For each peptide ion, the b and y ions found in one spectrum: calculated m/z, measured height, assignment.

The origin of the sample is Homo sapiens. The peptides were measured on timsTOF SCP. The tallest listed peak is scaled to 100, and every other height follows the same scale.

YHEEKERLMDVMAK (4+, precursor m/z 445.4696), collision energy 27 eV
1) 218.150 [100] y(2)
2) 301.130 [95] b(2)
3) 349.190 [96] y(3)
4) 404.209 [52] y(7)(2+)
5) 430.172 [54] b(3)
6) 448.259 [78] y(4)
7) 482.259 [67] y(8)(2+)
8) 486.730 [77] b(7)(2+)
9) 546.781 [52] y(9)(2+)
10) 563.286 [65] y(5)
11) 610.828 [84] y(10)(2+)
12) 666.306 [37] b(10)(2+)
13) 715.840 [28] b(11)(2+)
14) 739.871 [80] y(12)(2+)
15) 816.352 [28] b(6)

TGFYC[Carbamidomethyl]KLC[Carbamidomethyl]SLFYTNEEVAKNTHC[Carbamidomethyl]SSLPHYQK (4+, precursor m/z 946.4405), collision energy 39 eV
1) 306.145 [100] b(3)
2) 379.171 [36] b(6)(2+)
3) 438.235 [81] y(3)
4) 559.244 [24] b(9)(2+)
5) 575.294 [55] y(4)
6) 615.786 [55] b(10)(2+)
7) 629.239 [44] b(5)
8) 672.346 [72] y(5)
9) 689.320 [56] b(11)(2+)
10) 770.852 [54] b(12)(2+)
11) 785.430 [43] y(6)
12) 800.388 [62] y(13)(2+)
13) 870.418 [39] b(7)
14) 885.441 [53] y(15)(2+)
15) 949.963 [38] y(16)(2+)
16) 959.495 [21] y(8)
17) 1014.484 [48] y(17)(2+)
18) 1071.505 [49] y(18)(2+)
19) 1122.029 [41] y(19)(2+)
20) 1203.561 [52] y(20)(2+)

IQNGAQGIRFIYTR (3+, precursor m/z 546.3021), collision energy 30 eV
1) 242.150 [14] b(2)
2) 276.167 [11] y(2)
3) 356.193 [18] b(3)
4) 413.214 [11] b(4)
5) 428.245 [18] y(6)(2+)
6) 439.230 [20] y(3)
7) 513.298 [19] y(8)(2+)
8) 552.314 [6] y(4)
9) 577.327 [11] y(9)(2+)
10) 612.310 [19] b(6)
11) 612.846 [17] y(10)(2+)
12) 641.357 [58] y(11)(2+)
13) 669.331 [7] b(7)
14) 681.370 [3] b(12)(2+)
15) 698.378 [100] y(12)(2+)
16) 699.382 [24] y(5)
17) 762.408 [26] y(13)(2+)

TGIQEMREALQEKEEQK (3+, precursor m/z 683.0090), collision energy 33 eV
1) 272.160 [42] b(3)
2) 275.171 [54] y(2)
3) 395.701 [77] y(6)(2+)
4) 400.219 [80] b(4)
5) 404.214 [51] y(3)
6) 459.730 [58] y(7)(2+)
7) 473.227 [69] b(8)(2+)
8) 508.745 [85] b(9)(2+)
9) 516.272 [84] y(8)(2+)
10) 529.262 [59] b(5)
11) 533.257 [81] y(4)
12) 565.287 [58] b(10)(2+)
13) 616.312 [65] y(10)(2+)
14) 629.316 [69] b(11)(2+)
15) 660.302 [9] b(6)
16) 661.352 [100] y(5)
17) 693.838 [85] b(12)(2+)
18) 694.362 [91] y(11)(2+)
19) 759.883 [53] y(12)(2+)
20) 790.394 [78] y(6)
21) 816.403 [69] b(7)
22) 824.404 [53] y(13)(2+)
23) 888.433 [80] y(14)(2+)
24) 918.453 [51] y(7)
25) 944.975 [38] y(15)(2+)
26) 945.446 [50] b(8)
27) 950.957 [64] b(16)(2+)
28) 973.486 [42] y(16)(2+)
29) 1016.483 [22] b(9)
30) 1129.567 [39] b(10)

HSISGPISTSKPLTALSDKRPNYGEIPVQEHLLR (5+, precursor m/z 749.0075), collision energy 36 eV
1) 225.098 [40] b(2)
2) 269.677 [50] y(4)(2+)
3) 288.203 [15] y(2)
4) 290.148 [38] b(6)(2+)
5) 338.182 [45] b(3)
6) 390.206 [36] b(8)(2+)
7) 398.227 [45] y(6)(2+)
8) 401.287 [17] y(3)
9) 425.214 [28] b(4)
10) 447.761 [51] y(7)(2+)
11) 482.236 [71] b(5)
12) 484.246 [45] b(10)(2+)
13) 496.288 [100] y(8)(2+)
14) 538.346 [38] y(4)
15) 653.362 [29] b(13)(2+)
16) 667.389 [50] y(5)
17) 692.373 [23] b(7)
18) 703.886 [27] b(14)(2+)
19) 739.404 [38] b(15)(2+)
20) 779.405 [6] b(8)
21) 795.447 [57] y(6)
22) 880.452 [15] b(9)
23) 894.516 [8] y(7)
24) 896.976 [39] b(18)(2+)
25) 967.484 [15] b(10)
26) 975.039 [46] y(16)(2+)
27) 991.568 [15] y(8)
28) 1095.579 [31] b(11)

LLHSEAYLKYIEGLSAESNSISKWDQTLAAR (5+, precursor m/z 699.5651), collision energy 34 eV
1) 246.156 [12] y(2)
2) 317.193 [36] y(3)
3) 326.177 [37] b(6)(2+)
4) 364.234 [48] b(3)
5) 430.277 [14] y(4)
6) 531.325 [6] y(5)
7) 544.796 [35] y(9)(2+)
8) 580.309 [37] b(5)
9) 588.312 [48] y(10)(2+)
10) 609.830 [34] b(10)(2+)
11) 644.854 [6] y(11)(2+)
12) 651.346 [25] b(6)
13) 659.383 [29] y(6)
14) 688.370 [100] y(12)(2+)
15) 745.392 [28] y(13)(2+)
16) 759.404 [25] b(13)(2+)
17) 774.410 [61] y(7)
18) 788.908 [43] y(14)(2+)
19) 814.409 [23] b(7)
20) 815.946 [17] b(14)(2+)
21) 853.429 [30] y(15)(2+)
22) 859.462 [33] b(15)(2+)
23) 888.947 [39] y(16)(2+)
24) 927.493 [17] b(8)
25) 960.490 [25] y(8)
26) 1088.585 [24] y(9)

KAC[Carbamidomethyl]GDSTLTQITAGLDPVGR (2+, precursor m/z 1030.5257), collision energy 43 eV
1) 428.262 [47] y(4)
2) 532.218 [54] b(5)
3) 543.289 [100] y(5)
4) 713.394 [54] y(7)
5) 720.298 [31] b(7)
6) 885.479 [12] y(9)
7) 934.430 [29] b(9)

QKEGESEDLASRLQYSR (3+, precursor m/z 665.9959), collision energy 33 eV
1) 257.161 [22] b(2)
2) 386.203 [40] b(3)
3) 425.214 [24] y(3)
4) 490.767 [25] y(8)(2+)
5) 544.249 [41] b(10)(2+)
6) 547.309 [53] y(9)(2+)
7) 553.273 [15] y(4)
8) 604.823 [22] y(10)(2+)
9) 659.299 [12] b(6)
10) 666.357 [22] y(5)
11) 669.344 [23] y(11)(2+)
12) 712.860 [35] y(12)(2+)
13) 777.381 [18] y(13)(2+)
14) 805.892 [100] y(14)(2+)
15) 870.413 [63] y(15)(2+)
16) 934.461 [16] y(16)(2+)

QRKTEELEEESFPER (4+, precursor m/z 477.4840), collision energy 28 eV
1) 274.645 [13] y(4)(2+)
2) 285.167 [23] b(2)
3) 304.162 [17] y(2)
4) 386.701 [27] b(6)(2+)
5) 401.214 [100] y(3)
6) 413.262 [21] b(3)
7) 443.243 [51] b(7)(2+)
8) 507.764 [30] b(8)(2+)
9) 548.283 [14] y(4)
10) 572.286 [20] b(9)(2+)
11) 635.315 [21] y(5)
12) 636.807 [17] b(10)(2+)
13) 643.352 [12] b(5)
14) 764.357 [16] y(6)
15) 772.395 [16] b(6)
16) 885.479 [16] b(7)